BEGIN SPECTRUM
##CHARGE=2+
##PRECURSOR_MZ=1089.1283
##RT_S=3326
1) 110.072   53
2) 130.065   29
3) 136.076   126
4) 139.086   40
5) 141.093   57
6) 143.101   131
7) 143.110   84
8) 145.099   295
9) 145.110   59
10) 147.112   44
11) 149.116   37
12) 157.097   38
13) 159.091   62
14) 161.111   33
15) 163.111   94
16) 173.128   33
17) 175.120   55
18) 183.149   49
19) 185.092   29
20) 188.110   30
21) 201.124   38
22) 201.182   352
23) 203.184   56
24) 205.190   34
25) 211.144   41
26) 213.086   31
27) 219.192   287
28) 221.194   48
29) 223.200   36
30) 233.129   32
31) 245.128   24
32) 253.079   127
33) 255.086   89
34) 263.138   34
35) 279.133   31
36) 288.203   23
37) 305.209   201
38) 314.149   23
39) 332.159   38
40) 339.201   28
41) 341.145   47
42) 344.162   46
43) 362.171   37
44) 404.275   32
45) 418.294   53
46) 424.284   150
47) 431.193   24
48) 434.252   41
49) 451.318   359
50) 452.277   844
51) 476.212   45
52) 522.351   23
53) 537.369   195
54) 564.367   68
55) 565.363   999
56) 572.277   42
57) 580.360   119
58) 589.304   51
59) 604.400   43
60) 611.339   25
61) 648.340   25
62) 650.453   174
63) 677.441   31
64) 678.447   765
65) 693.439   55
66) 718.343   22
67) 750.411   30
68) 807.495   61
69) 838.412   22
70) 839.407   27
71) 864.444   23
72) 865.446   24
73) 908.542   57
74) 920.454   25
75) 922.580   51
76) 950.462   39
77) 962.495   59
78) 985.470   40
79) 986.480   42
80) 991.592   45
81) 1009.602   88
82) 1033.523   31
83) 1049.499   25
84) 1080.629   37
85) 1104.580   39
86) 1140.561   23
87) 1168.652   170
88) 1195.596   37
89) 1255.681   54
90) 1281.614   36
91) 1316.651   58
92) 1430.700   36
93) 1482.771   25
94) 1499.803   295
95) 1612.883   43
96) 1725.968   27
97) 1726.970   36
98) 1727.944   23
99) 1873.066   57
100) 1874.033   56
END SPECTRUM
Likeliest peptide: (+304.21)-FLLPFSPYTNLEK(+304.21)
Match confidence: very strong, 99%
PTMs: an iTRAQ 8-plex tag on the N-terminus and an iTRAQ 8-plex tag on K13; Monoisotopic mass: 2176.2394 Da; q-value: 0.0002; Neutral mass: 2176.242 Da; Order taken from the database: P4-F5, P7-Y8
Fragment assignments:
136.08,immonium Y
157.10,internal SP-CO
183.15,internal LP-CO
185.09,internal SP
211.14,internal LP
245.13,internal PF
305.21,whole tag
314.15,internal PFS-H2O
332.16,internal PFS
344.16,internal PYT-H2O
362.17,internal PYT
424.28,a1
451.32,y1
452.28,b1
476.21,internal PYTN
537.37,a2
565.36,b2
580.36,y2
650.45,a3
678.45,b3
693.44,y3
718.34,internal PYTNLE
750.41,y10^2
807.50,y4
908.54,y5
922.58,b5
991.59,b6-H2O
1009.60,b6
1168.65,y7
1255.68,y8
1482.77,y10-NH3
1499.80,y10
1612.88,y11
1725.97,y12
1726.97,y12+i

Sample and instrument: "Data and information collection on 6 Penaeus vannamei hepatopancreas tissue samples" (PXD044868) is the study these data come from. Sampled organism(s): Penaeus vannamei. The sample: material: hepatopancreas; treatment: white spot syndrome virus infection; time: 12 h post infection. The proteins underwent trypsin digestion. Spectra from Q Exactive HF.